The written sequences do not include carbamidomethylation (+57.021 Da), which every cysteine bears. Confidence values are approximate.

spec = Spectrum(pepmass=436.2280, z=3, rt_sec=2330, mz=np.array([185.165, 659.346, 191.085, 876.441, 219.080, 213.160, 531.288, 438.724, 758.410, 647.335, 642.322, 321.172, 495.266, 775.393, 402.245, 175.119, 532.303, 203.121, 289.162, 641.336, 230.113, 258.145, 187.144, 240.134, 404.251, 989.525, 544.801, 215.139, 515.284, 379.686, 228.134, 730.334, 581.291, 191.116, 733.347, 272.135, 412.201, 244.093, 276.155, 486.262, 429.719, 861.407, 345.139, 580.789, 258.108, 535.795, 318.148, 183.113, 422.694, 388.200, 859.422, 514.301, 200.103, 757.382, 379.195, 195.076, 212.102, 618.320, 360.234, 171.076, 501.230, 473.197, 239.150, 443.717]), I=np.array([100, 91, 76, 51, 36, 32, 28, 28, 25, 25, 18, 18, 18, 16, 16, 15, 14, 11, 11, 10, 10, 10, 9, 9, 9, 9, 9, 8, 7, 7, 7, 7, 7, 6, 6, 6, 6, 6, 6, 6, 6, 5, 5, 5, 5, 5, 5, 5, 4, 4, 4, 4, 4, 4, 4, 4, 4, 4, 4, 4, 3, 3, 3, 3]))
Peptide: SMVLTQDQKEK
Certainty: 0.99
Could also be: none in contention
Chemical formula: C54H95N15O20S; Theoretical neutral mass: 1305.6599 Da; Share of listed intensity explained: 49%; Bonds covered: 9 of 10; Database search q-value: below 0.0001; Source protein: ATP-dependent zinc metalloprotease FtsH (ftsH, Q5LNU8); Measured neutral mass: 1305.662 Da; Residues the ladder does not order: S1-M2
Fragment matches: 187.144 is int. LT-28, 191.085 is a2, 212.102 is int. TQ-18, 215.139 is int. LT, 219.080 is b2, 230.113 is int. TQ, 244.093 is int. QD, 258.145 is y2-18, 276.155 is y2, 318.148 is b3, 345.139 is int. TQD, 379.195 is y6-18(2+), 379.686 is y6-17(2+), 388.200 is y6(2+), 404.251 is y3, 429.719 is y7-18(2+), 438.724 is y7(2+), 473.197 is int. TQDQ, 486.262 is y8-18(2+), 495.266 is y8(2+), 501.230 is int. DQKE, 514.301 is y4-18, 515.284 is y4-17, 532.303 is y4, 535.795 is y9-18(2+), 544.801 is y9(2+), 580.789 is b10(2+), 581.291 is b10(2+) 13C, 642.322 is b6-18, 647.335 is y5, 757.382 is y6-18, 775.393 is y6, 859.422 is y7-17, 876.441 is y7, 989.525 is y8
Probably mixed in: IVQEINR (2+, m/z 436.25): 175.119 is y1, 213.160 is b2, 289.162 is y2, 402.245 is y3, 531.288 is y4, 659.346 is y5, 758.410 is y6

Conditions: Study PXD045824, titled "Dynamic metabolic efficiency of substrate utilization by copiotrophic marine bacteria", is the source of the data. The study's record names Alteromonas macleodii and Ruegeria pomeroyi DSS-3. Experimental condition: strain: DSS-3; material: cells; medium: acetate. Peptides were produced with trypsin as the protease. Tandem mass spectra were obtained on Orbitrap Fusion.